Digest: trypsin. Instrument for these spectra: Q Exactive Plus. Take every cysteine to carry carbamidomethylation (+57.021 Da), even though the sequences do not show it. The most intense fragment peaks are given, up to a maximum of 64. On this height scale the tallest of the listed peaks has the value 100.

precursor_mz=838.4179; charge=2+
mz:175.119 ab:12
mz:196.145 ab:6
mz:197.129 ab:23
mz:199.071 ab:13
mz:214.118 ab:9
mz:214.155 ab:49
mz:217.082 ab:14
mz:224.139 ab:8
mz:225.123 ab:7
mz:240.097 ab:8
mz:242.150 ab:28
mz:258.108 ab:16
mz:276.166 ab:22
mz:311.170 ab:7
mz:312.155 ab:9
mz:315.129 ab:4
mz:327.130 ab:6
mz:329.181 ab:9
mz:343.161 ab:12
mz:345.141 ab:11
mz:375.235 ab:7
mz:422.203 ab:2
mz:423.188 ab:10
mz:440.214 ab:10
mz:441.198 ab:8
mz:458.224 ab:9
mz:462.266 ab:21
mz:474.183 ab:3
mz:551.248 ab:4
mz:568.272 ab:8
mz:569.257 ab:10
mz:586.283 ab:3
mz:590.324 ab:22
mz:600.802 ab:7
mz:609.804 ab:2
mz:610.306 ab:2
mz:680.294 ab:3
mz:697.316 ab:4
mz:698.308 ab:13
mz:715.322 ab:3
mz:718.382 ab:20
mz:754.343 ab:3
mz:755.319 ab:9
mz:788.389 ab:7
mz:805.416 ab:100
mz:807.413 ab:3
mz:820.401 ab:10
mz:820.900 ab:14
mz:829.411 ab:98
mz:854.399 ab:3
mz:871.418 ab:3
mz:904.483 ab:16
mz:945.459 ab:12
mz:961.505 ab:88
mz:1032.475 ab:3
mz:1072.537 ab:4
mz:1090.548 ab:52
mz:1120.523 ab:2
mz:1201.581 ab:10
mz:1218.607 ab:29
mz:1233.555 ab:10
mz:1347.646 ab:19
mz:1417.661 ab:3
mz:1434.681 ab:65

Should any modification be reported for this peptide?
No, there is none to report.

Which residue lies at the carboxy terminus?
Residue: arginine (R).

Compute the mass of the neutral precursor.
M = (m/z − 1.00728) × 2 = 1674.821 Da.

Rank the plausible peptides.
1. QLSEQEGVSQQSVTR, probability 99%

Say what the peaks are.
175.119 -> y1, 276.166 -> y2, 375.235 -> y3, 462.266 -> y4, 590.324 -> y5, 718.382 -> y6, 805.416 -> y7, 904.483 -> y8, 961.505 -> y9, 1090.548 -> y10, 1218.607 -> y11, 609.804 -> y11^2, 1347.646 -> y12, 1434.681 -> y13, 242.150 -> b2, 329.181 -> b3, 458.224 -> b4, 586.283 -> b5, 715.322 -> b6, 871.418 -> b8, 788.389 -> y7-NH3, 1072.537 -> y10-H2O, 1201.581 -> y11-NH3, 600.802 -> y11-H2O^2, 1417.661 -> y13-NH3, 224.139 -> b2-H2O, 225.123 -> b2-NH3, 311.170 -> b3-H2O, 312.155 -> b3-NH3, 440.214 -> b4-H2O, 441.198 -> b4-NH3, 568.272 -> b5-H2O, 569.257 -> b5-NH3, 697.316 -> b6-H2O, 754.343 -> b7-H2O, 755.319 -> b7-NH3, 214.155 -> a2, 829.411 -> parent-H2O^2, 199.071 -> int SE-H2O, 217.082 -> int SE, 240.097 -> int EQ-H2O, 258.108 -> int EQ, 315.129 -> int QEG, 327.130 -> int SEQ-H2O, 345.141 -> int SEQ, 474.183 -> int SEQE, 610.306 -> y11^2 13C

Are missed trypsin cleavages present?
No missed cleavages.

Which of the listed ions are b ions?
b2, b3, b4, b5, b6 and b8.